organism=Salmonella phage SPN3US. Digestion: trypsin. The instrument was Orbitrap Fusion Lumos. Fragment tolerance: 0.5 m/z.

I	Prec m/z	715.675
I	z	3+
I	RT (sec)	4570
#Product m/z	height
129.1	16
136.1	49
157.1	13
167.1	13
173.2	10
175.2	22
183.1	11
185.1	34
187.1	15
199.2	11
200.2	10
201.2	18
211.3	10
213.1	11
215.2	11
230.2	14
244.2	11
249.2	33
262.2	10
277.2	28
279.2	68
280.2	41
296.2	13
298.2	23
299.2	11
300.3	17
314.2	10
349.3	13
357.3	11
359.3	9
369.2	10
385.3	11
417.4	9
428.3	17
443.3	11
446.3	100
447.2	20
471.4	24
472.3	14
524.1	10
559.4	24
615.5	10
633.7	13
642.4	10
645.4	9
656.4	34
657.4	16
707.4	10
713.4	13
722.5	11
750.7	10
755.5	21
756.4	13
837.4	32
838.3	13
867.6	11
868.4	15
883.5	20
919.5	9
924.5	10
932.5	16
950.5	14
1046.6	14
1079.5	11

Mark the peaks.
{"y2 +DK": 262.2, "y3 +S": 349.3, "y3^2": 175.2, "y4 +P": 446.3, "y5 +L": 559.4, "y6 +Y": 722.5, "y7 +D": 837.4, "y8 +L": 950.5, "y9 +E": 1079.5, "b2 +YL": 277.2, "b9": 919.5, "y1-H2O": 129.1, "y2-H2O": 244.2, "y4-H2O": 428.3, "y8-H2O": 932.5, "a2": 249.2, "Y immonium": 136.1, "y4 isotope": 447.2, "y7 isotope": 838.3}

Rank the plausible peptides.
YLTQAGEGVM[Oxidation]ELDYLPSDK (99%)

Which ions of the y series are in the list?
y2, y3, y4, y5, y6, y7, y8 and y9.

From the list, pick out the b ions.
b2 and b9.

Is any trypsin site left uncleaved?
No site was missed.